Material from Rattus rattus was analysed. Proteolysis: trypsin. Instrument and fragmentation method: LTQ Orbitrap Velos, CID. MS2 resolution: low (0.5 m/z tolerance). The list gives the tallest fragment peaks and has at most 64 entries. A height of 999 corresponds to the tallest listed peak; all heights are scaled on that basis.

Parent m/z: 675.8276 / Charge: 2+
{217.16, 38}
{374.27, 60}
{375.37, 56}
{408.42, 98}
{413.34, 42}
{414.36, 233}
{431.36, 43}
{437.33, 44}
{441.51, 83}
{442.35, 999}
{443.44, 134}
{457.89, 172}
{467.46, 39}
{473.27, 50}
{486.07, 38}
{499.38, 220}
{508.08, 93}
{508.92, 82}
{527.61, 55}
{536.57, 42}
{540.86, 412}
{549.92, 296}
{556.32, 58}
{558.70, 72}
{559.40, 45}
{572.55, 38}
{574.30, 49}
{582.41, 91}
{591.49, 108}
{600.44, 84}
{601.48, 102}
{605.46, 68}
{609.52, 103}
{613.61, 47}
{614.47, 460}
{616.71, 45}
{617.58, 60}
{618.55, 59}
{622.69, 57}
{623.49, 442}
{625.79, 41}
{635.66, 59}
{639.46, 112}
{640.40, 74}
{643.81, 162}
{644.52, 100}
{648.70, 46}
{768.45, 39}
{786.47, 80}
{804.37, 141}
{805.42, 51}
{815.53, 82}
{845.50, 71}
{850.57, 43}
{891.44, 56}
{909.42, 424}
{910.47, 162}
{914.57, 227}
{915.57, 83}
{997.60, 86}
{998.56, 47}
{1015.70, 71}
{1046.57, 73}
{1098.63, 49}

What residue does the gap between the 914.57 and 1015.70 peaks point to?
Between the peaks lies a gap of 101.13, matching threonine (T), for which the residue mass is 101.05.

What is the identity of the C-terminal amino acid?
The residue is serine (S).

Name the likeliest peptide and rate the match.
[+304.2054]-HPEM[+15.9949]VTTES
Est. probability: 0.99

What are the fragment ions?
  442.35 b1
  614.47 b8-18(2+)
  623.49 b8(2+)
  909.42 y8
  414.36 a1
  914.57 b5
  457.89 b5(2+)
  910.47 y8 isotope
  443.44 b1 isotope
  408.42 b4(2+)
  997.60 b6-18
  915.57 b5 isotope
  815.53 b4
  1015.70 b6
  891.44 y8-18
  1098.63 b7-18
  998.56 b6-18 isotope
  437.33 y4
  217.16 y2-18